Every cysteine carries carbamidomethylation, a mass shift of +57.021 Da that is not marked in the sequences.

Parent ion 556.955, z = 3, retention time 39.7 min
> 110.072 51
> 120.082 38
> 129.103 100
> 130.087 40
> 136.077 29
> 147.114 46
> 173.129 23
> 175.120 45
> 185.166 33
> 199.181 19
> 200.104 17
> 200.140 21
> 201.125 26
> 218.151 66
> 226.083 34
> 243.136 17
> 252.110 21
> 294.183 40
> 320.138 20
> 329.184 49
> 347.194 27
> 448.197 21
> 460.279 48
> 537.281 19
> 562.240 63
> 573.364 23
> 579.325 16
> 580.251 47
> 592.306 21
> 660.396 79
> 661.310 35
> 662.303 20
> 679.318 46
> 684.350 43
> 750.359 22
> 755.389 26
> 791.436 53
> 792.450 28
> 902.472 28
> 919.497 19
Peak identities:
imm H: 110.072
y1-H2O: 129.103
y1-NH3: 130.087
y1: 147.114
int. AQ: 200.104
y2-H2O: 200.140
y2-NH3: 201.125
y2: 218.151
int. IE: 243.136
b3-H2O: 320.138
y3-H2O: 329.184
y3: 347.194
b4-H2O: 448.197
y4: 460.279
b5-H2O: 562.240
y5: 573.364
b5: 580.251
y6: 660.396
b6-H2O: 661.310
b6: 679.318
b7: 750.359
y7: 791.436
y8-NH3: 902.472
y8: 919.497
Match: EAHQNVAQMSLIEAK, very high
Modifications: none
Formula: C70H117N21O24S
Matched intensity: 68%
Neutral mass: 1667.843 Da
Stretches of unproven order: E1-N5

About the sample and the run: Organism(s): Homo sapiens. Acquired with HCD fragmentation.